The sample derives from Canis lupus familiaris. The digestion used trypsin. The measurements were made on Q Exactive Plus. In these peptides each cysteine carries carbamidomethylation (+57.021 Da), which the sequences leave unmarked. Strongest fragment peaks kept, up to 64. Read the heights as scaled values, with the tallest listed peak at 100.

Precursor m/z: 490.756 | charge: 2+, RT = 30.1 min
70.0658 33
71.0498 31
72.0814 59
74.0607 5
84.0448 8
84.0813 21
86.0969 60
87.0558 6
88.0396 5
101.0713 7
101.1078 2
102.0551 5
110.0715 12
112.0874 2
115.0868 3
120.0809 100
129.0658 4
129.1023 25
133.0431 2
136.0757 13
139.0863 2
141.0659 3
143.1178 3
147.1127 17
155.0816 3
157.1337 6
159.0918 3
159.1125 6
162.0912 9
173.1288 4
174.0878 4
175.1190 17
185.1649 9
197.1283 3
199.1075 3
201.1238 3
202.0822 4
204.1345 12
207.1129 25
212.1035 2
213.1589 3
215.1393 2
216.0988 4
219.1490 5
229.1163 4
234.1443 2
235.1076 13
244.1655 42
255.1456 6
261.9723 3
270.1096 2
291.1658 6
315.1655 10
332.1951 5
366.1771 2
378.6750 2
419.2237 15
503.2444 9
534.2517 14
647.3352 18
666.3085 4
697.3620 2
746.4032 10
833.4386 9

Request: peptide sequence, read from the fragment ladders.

The precursor has m/z 490.756 and charge 2+, which gives a neutral mass of 979.497 Da.

y series read C-terminus first; origin at water plus a proton (19.018):
y1 147.1127: +128.0949 = K
y2 204.1345: +57.0218 = G
y3 332.1951: +128.0606 = Q
y4 419.2237: +87.0286 = S
y5 534.2517: +115.0280 = D
y6 647.3352: +113.0835 = L/I
y7 746.4032: +99.0680 = V
y8 833.4386: +87.0354 = S
MH+ exceeds the last y ion by 147.07, corresponding to F

We match the spectrum to FSVLDSQGK, calculated mass 979.497 Da. The masses do not tell L from I, so that choice is not read from the ladders.

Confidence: 0.99
Fragment matches: 72.0814 = imm(V), 84.0448 = imm(Q-NH3), 84.0813 = imm(K-NH3), 86.0969 = imm(L/I), 88.0396 = imm(D), 101.0713 = imm(Q), 101.1078 = imm(K), 120.0809 = imm(F), 129.1023 = y_1-H2O, 147.1127 = y_1, 185.1649 = int VL-CO, 201.1238 = int LD-CO, 204.1345 = y_2, 207.1129 = a_2, 213.1589 = int VL, 216.0988 = int SQ, 229.1163 = int LD, 235.1076 = b_2, 315.1655 = y_3-NH3, 332.1951 = y_3, 419.2237 = y_4, 534.2517 = y_5, 647.3352 = y_6, 746.4032 = y_7, 833.4386 = y_8